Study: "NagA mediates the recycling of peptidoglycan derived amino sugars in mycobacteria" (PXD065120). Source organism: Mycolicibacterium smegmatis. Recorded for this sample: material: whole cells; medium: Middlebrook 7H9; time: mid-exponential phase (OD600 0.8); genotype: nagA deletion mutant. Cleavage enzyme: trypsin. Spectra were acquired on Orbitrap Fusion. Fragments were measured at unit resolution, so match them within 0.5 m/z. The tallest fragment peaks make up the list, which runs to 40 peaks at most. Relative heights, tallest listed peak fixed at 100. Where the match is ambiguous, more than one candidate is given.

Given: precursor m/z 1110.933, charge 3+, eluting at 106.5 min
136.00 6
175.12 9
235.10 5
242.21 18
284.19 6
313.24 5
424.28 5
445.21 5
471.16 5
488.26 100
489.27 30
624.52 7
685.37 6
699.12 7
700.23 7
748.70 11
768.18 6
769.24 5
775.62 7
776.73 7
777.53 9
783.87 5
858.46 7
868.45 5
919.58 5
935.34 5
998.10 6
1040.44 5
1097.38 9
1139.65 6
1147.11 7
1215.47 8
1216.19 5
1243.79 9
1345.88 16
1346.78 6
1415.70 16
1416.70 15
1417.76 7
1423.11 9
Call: AGLVTSLGFGHVSGLVALVHPEAFIAALDPSER
Probability correct: 90%
Modifications: none
Elemental formula: C152H240N40O44
Backbone bonds with an ion: 10 of 32
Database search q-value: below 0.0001
Protein's organism: Mycolicibacterium smegmatis
Measured neutral mass: 3329.777 Da
Order not shown by the fragments: A1-L3, V4-H11, S13-L15, L18-H20, P21-I25, A26-D29, P30-E32
Fragment matches: 175.12 is y1; 488.26 is y4; 858.46 is y8; 1415.70 is y13; 242.21 is b3; 1040.44 is b11; 1139.65 is b12; 699.12 is b15++; 748.70 is b16++; 783.87 is b17++; 471.16 is y4-NH3; 424.28 is b5-H2O; 624.52 is b7-H2O; 998.10 is b21-H2O++; 313.24 is a4; 489.27 is y4 iso1; 1416.70 is y13 iso1